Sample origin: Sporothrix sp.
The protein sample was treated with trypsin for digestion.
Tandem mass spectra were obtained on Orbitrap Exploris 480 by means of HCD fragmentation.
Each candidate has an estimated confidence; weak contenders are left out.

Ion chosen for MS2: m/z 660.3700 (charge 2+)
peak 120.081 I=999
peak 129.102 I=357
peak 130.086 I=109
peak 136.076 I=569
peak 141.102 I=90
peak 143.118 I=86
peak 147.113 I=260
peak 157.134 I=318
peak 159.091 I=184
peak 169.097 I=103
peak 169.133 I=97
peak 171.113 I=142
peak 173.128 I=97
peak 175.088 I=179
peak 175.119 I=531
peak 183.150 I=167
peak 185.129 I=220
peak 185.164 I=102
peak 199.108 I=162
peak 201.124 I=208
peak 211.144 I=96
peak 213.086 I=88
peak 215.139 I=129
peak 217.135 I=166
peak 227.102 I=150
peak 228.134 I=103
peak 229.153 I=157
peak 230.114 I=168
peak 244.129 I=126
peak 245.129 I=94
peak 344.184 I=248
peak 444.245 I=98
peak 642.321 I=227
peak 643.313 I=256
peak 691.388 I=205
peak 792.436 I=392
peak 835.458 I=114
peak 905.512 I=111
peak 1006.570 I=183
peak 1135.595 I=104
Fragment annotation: y1 (175.119); y6 (691.388); y7 (792.436); y8 (905.512); y9 (1006.570); b2 (185.129); a2 (157.134); internal-TGA (230.114); internal-LET (344.184); imm. F (120.081)
Top hit: ALETLTGALFQR [0.99]
Molecular formula: C59H98N16O18
Monoisotopic mass: 1318.7245 Da
Bonds covered: 6 of 11
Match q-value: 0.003